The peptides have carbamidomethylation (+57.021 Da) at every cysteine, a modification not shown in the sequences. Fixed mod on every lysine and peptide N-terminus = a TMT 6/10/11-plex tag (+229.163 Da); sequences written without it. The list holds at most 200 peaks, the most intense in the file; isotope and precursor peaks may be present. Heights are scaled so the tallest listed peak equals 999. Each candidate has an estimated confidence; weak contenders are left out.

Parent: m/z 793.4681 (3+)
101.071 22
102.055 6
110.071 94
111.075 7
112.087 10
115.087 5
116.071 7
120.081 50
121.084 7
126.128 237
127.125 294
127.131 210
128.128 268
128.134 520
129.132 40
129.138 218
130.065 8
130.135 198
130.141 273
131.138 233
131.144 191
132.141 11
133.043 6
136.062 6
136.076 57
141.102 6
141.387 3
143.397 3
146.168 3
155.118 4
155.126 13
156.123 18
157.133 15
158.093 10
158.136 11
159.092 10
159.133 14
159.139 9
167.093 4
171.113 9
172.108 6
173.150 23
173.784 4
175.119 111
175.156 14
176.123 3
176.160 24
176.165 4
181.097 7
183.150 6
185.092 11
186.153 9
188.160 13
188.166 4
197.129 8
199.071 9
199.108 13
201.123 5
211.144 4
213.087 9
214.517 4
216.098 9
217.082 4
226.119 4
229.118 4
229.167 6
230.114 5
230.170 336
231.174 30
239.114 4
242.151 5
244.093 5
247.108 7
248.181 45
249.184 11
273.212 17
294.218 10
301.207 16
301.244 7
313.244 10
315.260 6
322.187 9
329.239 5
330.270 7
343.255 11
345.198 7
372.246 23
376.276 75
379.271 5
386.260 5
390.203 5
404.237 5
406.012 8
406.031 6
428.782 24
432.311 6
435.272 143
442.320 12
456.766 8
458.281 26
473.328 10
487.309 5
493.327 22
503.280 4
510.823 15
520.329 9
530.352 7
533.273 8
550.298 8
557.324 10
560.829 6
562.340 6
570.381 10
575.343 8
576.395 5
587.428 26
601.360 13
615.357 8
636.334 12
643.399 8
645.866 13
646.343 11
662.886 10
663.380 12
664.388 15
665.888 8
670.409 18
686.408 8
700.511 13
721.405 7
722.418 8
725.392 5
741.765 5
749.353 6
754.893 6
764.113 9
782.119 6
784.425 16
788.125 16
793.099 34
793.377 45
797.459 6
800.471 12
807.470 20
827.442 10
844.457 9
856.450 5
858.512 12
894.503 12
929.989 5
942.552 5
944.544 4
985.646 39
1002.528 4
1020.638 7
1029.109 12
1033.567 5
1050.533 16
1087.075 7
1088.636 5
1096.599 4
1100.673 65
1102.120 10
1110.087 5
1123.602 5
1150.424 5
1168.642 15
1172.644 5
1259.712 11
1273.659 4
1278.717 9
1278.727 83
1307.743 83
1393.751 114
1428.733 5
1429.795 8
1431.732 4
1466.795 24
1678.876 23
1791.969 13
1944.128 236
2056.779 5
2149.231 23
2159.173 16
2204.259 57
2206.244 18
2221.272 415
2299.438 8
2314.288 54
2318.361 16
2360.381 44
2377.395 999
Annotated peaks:
mz,ion
102.06,E immonium
112.09,R-NH3 immonium
120.08,F immonium
121.08,F immonium M+1
126.13,reporter ion
127.13,reporter ion
127.13,reporter ion
128.13,reporter ion
128.13,reporter ion
129.13,reporter ion
129.14,reporter ion
130.14,reporter ion
130.14,reporter ion
131.14,reporter ion
131.14,reporter ion
132.14,reporter ion M+1
158.09,y1-NH3+
175.12,y1+
176.12,y1+ M+1
230.17,tag ion
231.17,tag ion M+1
294.22,b1++
322.19,y2+
379.27,b3++
435.27,y3+
493.33,b5++
510.82,y6++
533.27,y4-NH3+
550.30,y4+
575.34,y7++
587.43,b1+
615.36,b7++
663.38,y5+
700.51,b2+
754.89,y10++
858.51,b9++
985.65,b5+
1020.64,y6+
1029.11,b12++
1100.67,b6+
1278.73,y8+
1393.75,y9+
1678.88,y12+
1791.97,y13+
1944.13,b11+
Peptide candidates:
  KIGLDDEEKLDLFR, near certain
Chemical formula: C99[13C]12H183N22[15N]3O31
Calculated monoisotopic mass: 2377.3825 Da
Error: -0.0 ppm
Protein: Unconventional myosin-VI (MYO6, Q9UM54)
Position in protein: 326-339
Taxon: Homo sapiens
Order not shown by the fragments: none

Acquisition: The sample comes from Homo sapiens. Experimental condition: material: esophageal biopsy; multiplexed: Barrett's esophagus, paired adjacent normal and non-Barrett's control biopsies. The digesting enzyme was trypsin. Data were collected on Q Exactive HF-X. Fragments with a clear isotope pattern were recalculated as singly charged ions.